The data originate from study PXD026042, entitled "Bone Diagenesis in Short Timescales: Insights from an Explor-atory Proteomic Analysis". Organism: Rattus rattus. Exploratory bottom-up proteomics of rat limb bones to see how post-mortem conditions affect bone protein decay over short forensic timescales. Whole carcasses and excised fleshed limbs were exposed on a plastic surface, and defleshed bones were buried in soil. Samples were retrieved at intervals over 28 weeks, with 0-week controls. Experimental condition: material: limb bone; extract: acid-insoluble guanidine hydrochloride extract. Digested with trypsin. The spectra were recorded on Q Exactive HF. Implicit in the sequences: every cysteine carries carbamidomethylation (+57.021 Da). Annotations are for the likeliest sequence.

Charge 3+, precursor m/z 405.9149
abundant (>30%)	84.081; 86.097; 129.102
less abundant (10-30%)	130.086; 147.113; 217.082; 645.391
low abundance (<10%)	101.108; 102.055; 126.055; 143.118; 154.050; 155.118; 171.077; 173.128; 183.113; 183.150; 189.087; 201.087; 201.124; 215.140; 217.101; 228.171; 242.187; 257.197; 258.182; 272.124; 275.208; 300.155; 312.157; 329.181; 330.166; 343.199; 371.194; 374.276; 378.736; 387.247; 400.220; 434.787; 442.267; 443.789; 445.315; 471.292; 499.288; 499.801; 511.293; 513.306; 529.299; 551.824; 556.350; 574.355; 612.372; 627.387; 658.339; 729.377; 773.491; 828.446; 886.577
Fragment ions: 147.11 is y1 +K; 275.21 is y2 +K; 374.28 is y3 +V; 445.32 is y4 +A; 574.36 is y5 +E; 645.39 is y6 +A; 773.49 is y7 +K; 387.25 is y7 2+; 886.58 is y8 +L; 443.79 is y8 2+; 551.82 is y10 2+ +SE; 201.12 is b2 +IS; 330.17 is b3 +E; 129.10 is y1-H2O; 130.09 is y1-NH3; 257.20 is y2-H2O; 258.18 is y2-NH3; 556.35 is y5-H2O; 627.39 is y6-H2O; 378.74 is y7-NH3 2+; 434.79 is y8-H2O 2+; 499.80 is y9-NH3 2+; 183.11 is b2-H2O; 312.16 is b3-H2O; 173.13 is a2; 189.09 is SE-CO internal; 201.09 is AE internal; 217.08 is SE internal; 228.17 is VK internal; 242.19 is LK internal; 272.12 is AEA internal; 300.16 is EAV internal; 329.18 is KAE internal; 371.19 is AEAV internal; 400.22 is KAEA internal; 442.27 is ELKA internal; 84.08 is imm(K-NH3); 86.10 is imm(L/I); 101.11 is imm(K); 102.06 is imm(E)
Leading candidate: ISELKAEAVKK
Reliability: 0.99
Modifications: none
Elemental formula: C54H98N14O17
Calculated monoisotopic mass: 1214.7234 Da
Precursor error: -0.5 ppm
Intensity explained: 91%
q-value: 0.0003
From protein: Insulin-like growth factor-binding protein 5 (Igfbp5, P24594)
Residues: 143-153
Order not fixed by the main ion series: none